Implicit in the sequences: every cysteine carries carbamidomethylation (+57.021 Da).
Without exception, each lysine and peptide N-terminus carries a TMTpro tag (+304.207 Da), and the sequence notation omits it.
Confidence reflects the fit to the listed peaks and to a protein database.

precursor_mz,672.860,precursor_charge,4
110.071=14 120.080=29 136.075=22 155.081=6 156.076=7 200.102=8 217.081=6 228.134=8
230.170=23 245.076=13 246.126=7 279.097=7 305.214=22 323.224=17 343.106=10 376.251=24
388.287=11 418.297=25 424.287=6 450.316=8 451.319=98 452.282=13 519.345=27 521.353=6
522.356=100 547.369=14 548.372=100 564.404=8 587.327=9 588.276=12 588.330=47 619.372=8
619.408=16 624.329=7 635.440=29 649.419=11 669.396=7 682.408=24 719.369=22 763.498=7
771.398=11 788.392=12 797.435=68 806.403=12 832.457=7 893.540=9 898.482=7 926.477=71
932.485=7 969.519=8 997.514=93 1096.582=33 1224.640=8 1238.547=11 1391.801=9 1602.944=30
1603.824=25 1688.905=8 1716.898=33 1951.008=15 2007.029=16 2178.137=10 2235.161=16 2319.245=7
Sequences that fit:
#1 LTYDEAVQACLNDGAQIAK (secure)
PTMs: only the fixed ones | Elemental formula: C104[13C]14H192N26[15N]4O38S | Explained intensity: 50% | Cleavages seen: 12 of 18 | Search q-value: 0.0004
Marked peaks: imm(Y) at 136.075 | internal-QA at 200.102 | internal-DE-CO at 217.081 | internal-VQ at 228.134 | internal-DE at 245.076 | internal-YD at 279.097 | cleaved tag at 305.214 | b1 at 418.297 | y1 at 451.319 | b2 at 519.345 | y2 at 522.356 | y3 at 635.440 | b3 at 682.408 | y4 at 763.498 | b4 at 797.435 | a5 at 898.482 | b5 at 926.477 | a6 at 969.519 | b6 at 997.514 | b7 at 1096.582 | b8 at 1224.640

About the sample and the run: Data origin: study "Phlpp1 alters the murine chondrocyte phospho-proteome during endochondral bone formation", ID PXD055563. Sampled organism(s): Mus musculus. Conditions of this sample: material: chondrocytes; extract: total protein (unenriched); fraction: 01. The protein sample was treated with trypsin for digestion. Mass spectrometer: Orbitrap Fusion Lumos.